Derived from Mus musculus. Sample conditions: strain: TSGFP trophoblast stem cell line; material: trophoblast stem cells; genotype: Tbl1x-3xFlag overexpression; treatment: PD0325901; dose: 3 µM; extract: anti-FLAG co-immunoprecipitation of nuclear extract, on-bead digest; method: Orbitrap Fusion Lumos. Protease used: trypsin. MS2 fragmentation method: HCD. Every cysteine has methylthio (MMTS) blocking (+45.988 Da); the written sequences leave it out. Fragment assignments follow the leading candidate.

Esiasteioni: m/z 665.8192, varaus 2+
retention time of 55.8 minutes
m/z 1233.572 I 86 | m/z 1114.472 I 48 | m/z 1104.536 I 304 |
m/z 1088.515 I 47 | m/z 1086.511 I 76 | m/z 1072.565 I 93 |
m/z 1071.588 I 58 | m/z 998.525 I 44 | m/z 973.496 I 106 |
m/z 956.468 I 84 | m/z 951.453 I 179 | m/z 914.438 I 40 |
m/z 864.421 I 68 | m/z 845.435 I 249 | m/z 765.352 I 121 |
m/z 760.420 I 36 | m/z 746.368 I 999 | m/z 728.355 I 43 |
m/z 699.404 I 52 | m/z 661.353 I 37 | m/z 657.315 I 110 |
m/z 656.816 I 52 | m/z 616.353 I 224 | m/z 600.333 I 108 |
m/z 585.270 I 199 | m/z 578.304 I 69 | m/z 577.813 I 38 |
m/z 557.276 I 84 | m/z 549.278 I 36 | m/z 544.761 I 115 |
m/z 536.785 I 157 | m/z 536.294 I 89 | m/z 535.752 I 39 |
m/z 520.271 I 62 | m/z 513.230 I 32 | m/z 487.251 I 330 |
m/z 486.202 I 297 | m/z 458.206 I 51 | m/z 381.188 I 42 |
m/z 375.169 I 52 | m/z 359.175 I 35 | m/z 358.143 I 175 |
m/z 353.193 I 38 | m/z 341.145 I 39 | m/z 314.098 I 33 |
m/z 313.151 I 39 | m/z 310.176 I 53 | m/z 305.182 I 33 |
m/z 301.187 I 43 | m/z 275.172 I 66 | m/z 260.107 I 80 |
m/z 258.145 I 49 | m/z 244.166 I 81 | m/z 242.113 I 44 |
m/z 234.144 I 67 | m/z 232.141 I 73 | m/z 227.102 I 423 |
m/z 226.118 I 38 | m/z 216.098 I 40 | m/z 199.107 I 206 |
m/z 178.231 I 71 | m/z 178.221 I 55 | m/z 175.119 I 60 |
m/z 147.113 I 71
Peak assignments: y1 = 147.113 | y2 = 234.144 | y3 = 305.182 | y5 = 520.271 | y7 = 746.368 | y8 = 845.435 | y9 = 973.496 | y9++ = 487.251 | y10 = 1104.536 | y11 = 1233.572 | b2 = 227.102 | b3 = 358.143 | b4 = 486.202 | b5 = 585.270 | y7-H2O = 728.355 | y9-NH3 = 956.468 | a2 = 199.107 | a4 = 458.206 | a5 = 557.276 | p-H2O++ = 656.816 | internal NT = 216.098 | internal MQ = 260.107 | internal PEN = 341.145 | internal MQV = 359.175 | internal PENTA = 513.230
Possible identities:
  PEMQVPENTASK (prob. 0.99)
Modified residues: none
Molecular formula: C55H91N15O21S
Error: +0.3 ppm
Intensity explained: 60%
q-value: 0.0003
From protein: Nuclear receptor corepressor 1 (Ncor1, Q60974)
Location: 839-850
Taxon: Mus musculus
Precursor neutral mass: 1329.624 Da
Cleavage: one end was not made by the enzyme